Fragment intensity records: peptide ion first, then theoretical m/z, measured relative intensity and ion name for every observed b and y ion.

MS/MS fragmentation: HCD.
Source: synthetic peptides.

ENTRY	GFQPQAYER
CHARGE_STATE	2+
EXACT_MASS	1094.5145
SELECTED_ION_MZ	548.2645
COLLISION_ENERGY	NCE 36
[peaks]
175.119|12 (y1)
205.097|12 (b2)
304.162|4 (y2)
333.156|2 (b3)
382.190|6 (y6++)
467.225|6 (y3)
538.262|13 (y4)
666.321|11 (y5)
763.373|100 (y6)
891.432|5 (y7)

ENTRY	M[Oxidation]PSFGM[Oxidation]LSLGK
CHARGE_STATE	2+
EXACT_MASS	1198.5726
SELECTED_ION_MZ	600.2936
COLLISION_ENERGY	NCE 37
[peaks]
147.113|31 (y1)
204.134|100 (y2)
245.095|48 (b2)
317.218|40 (y3)
332.127|7 (b3)
404.250|53 (y4)
434.733|3 (y8++)
517.334|25 (y5)
526.776|15 (y10++)
536.217|10 (b5)
664.370|9 (y6)
683.253|5 (b6)
721.391|34 (y7)
868.460|28 (y8)
955.492|23 (y9)
1052.544|10 (y10)

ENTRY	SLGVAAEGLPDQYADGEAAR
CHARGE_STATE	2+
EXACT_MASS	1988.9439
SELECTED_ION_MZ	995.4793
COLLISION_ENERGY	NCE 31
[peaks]
175.119|5 (y1)
201.123|9 (b2)
246.156|2 (y2)
258.145|25 (b3)
317.193|7 (y3)
357.213|6 (b4)
428.250|4 (b5)
446.236|1 (y4)
499.287|3 (b6)
503.257|41 (y5)
596.765|5 (y11++)
618.284|4 (y6)
628.330|2 (b7)
653.307|1 (y12++)
685.352|4 (b8)
689.321|7 (y7)
798.436|2 (b9)
852.385|6 (y8)
980.443|19 (y9)
1095.470|4 (y10)
1192.523|100 (y11)
1305.607|7 (y12)
1362.628|28 (y13)
1491.671|12 (y14)
1562.708|11 (y15)
1633.745|10 (y16)

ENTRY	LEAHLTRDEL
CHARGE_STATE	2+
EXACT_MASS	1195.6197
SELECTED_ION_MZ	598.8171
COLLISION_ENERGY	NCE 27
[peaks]
243.134|29 (b2)
314.171|5 (b3)
442.235|68 (y7++)
451.230|21 (b4)
468.749|8 (b8++)
477.754|100 (y8++)
532.273|6 (y4)
533.270|40 (b9++)
542.275|43 (y9++)
564.314|14 (b5)
633.320|49 (y5)
746.404|72 (y6)
883.463|28 (y7)
936.490|4 (b8)
954.500|38 (y8)
1083.543|5 (y9)

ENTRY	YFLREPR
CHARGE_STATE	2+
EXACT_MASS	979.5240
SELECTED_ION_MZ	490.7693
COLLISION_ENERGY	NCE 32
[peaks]
175.119|12 (y1)
272.172|100 (y2)
279.161|1 (y4++)
311.139|9 (b2)
335.703|2 (y5++)
401.214|4 (y3)
409.238|2 (y6++)
424.223|1 (b3)
557.315|1 (y4)
580.324|17 (b4)
670.399|1 (y5)
709.367|50 (b5)
806.420|3 (b6)
817.468|1 (y6)

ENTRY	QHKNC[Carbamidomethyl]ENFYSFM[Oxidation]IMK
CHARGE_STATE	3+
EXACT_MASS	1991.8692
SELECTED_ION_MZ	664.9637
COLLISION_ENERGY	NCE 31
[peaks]
147.113|37 (y1)
266.125|5 (b2)
278.153|21 (y2)
391.237|13 (y3)
399.172|5 (b6++)
468.222|3 (y7++)
538.273|12 (y4)
685.341|25 (y5)
772.373|100 (y6)
797.336|5 (b6)
801.827|4 (b12++)
864.383|15 (y13++)
935.437|75 (y7)
1082.505|27 (y8)
1196.548|5 (y9)

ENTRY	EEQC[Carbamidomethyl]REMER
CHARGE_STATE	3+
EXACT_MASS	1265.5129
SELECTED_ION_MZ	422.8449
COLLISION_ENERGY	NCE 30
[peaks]
175.119|68 (y1)
304.162|17 (y2)
360.677|58 (y5++)
435.202|14 (y3)
440.692|100 (y6++)
504.721|76 (y7++)
569.242|12 (y8++)

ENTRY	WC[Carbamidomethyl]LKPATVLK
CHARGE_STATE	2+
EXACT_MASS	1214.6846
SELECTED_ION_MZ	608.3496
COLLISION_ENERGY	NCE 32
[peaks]
147.113|41 (y1)
260.197|36 (y2)
347.117|59 (b2)
359.265|5 (y3)
378.753|2 (y7++)
429.221|2 (b7++)
435.295|1 (y8++)
460.201|15 (b3)
460.313|6 (y4)
478.755|4 (b8++)
515.310|46 (y9++)
531.350|3 (y5)
535.297|1 (b9++)
588.296|3 (b4)
628.403|100 (y6)
685.349|1 (b5)
756.498|33 (y7)
857.434|10 (b7)
869.582|54 (y8)
956.502|21 (b8)
1029.613|18 (y9)
1069.586|8 (b9)

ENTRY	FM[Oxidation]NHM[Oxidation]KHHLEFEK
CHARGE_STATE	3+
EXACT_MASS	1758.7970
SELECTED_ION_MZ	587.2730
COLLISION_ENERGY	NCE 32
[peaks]
147.113|100 (y1)
276.155|12 (y2)
295.111|20 (b2)
401.708|84 (y6++)
423.224|33 (y3)
470.238|49 (y7++)
546.213|11 (b4)
552.266|23 (y4)
607.803|22 (y9++)
665.350|49 (y5)
669.298|23 (b10++)
676.332|41 (y10++)
733.354|66 (y11++)
802.409|62 (y6)
806.872|19 (y12++)
807.353|39 (b12++)
939.468|21 (y7)

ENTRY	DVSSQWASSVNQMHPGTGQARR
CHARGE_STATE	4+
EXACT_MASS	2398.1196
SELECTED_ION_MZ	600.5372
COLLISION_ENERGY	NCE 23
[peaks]
175.119|8 (y1)
215.103|47 (b2)
302.135|19 (b3)
421.733|9 (y8++)
484.581|12 (y13+++)
490.263|8 (y9++)
513.592|23 (y14+++)
517.225|13 (b5)
542.602|65 (y15+++)
555.783|7 (y10++)
566.281|73 (y16+++)
619.812|7 (y11++)
628.308|100 (y17+++)
670.994|24 (y18+++)
676.834|35 (y12++)
700.005|24 (y19+++)
703.305|20 (b6)
726.368|11 (y13++)
729.015|97 (y20+++)
769.884|19 (y14++)
813.400|49 (y15++)
848.918|35 (y16++)
941.958|17 (y17++)

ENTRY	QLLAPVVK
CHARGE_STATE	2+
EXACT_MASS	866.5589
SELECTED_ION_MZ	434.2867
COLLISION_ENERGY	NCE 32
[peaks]
147.113|28 (y1)
221.655|8 (y4++)
242.150|5 (b2)
246.181|38 (y2)
345.250|4 (y3)
355.234|5 (b3)
426.271|1 (b4)
442.302|100 (y4)
513.340|54 (y5)
626.424|55 (y6)
739.508|6 (y7)

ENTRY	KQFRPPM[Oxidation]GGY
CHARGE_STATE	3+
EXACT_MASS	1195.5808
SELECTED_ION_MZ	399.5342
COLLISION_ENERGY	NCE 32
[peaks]
182.081|100 (y1)
239.103|14 (y2)
257.161|7 (b2)
280.669|5 (b4++)
329.195|62 (b5++)
377.722|50 (b6++)
404.229|3 (b3)
451.239|19 (b7++)
479.750|35 (b8++)
508.261|28 (b9++)
560.330|6 (b4)
657.383|3 (b5)

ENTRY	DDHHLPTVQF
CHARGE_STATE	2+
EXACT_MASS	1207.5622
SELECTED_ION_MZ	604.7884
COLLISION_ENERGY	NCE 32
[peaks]
166.086|32 (y1)
231.061|1 (b2)
294.145|22 (y2)
309.635|1 (b5++)
358.162|8 (b6++)
368.120|12 (b3)
393.213|3 (y3)
408.685|28 (b7++)
458.220|13 (b8++)
494.261|1 (y4)
505.179|51 (b4)
522.249|13 (b9++)
591.314|9 (y5)
618.263|100 (b5)
704.398|1 (y6)
715.316|3 (b6)
816.363|19 (b7)
915.432|18 (b8)
1043.490|4 (b9)

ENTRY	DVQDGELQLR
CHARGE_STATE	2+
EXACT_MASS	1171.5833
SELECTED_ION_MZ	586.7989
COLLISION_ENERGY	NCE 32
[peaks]
175.119|27 (y1)
215.103|22 (b2)
288.203|19 (y2)
343.161|6 (b3)
416.262|28 (y3)
458.188|3 (b4)
479.751|2 (y8++)
529.346|45 (y4)
644.252|1 (b6)
658.388|14 (y5)
715.410|77 (y6)
830.437|100 (y7)
958.495|61 (y8)